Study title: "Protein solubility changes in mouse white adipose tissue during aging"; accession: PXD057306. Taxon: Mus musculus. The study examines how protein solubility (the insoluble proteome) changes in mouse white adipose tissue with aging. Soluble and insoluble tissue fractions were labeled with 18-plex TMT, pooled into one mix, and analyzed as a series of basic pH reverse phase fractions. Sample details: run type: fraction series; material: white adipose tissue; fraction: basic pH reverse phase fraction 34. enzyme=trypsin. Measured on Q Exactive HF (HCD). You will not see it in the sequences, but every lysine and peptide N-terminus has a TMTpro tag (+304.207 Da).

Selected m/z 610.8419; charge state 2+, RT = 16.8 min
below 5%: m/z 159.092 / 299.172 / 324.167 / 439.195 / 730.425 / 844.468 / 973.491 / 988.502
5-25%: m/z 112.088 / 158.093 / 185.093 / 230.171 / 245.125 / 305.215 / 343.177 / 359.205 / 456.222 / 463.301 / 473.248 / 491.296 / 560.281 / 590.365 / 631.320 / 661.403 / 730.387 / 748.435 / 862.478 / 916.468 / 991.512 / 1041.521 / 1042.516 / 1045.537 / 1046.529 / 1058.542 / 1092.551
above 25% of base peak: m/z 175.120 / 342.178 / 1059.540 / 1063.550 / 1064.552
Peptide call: WVASNPSR (0.99)
Modifications: only the fixed ones
Mass error: +4.8 ppm
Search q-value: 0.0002
Precursor neutral mass: 1219.669 Da
Stretches of unproven order: P6-S7
Assignments: 175.120 [y1], 359.205 [y3], 473.248 [y4], 560.281 [y5], 631.320 [y6], 730.387 [y7], 491.296 [b1], 590.365 [b2], 661.403 [b3], 748.435 [b4], 862.478 [b5], 158.093 [y1-NH3], 245.125 [y2-NH3], 342.178 [y3-NH3], 456.222 [y4-NH3], 730.425 [b4-H2O], 844.468 [b5-H2O], 463.301 [a1], 185.093 [int. PS], 112.088 [R-NH3 immonium], 159.092 [W immonium], 305.215 [tag ion]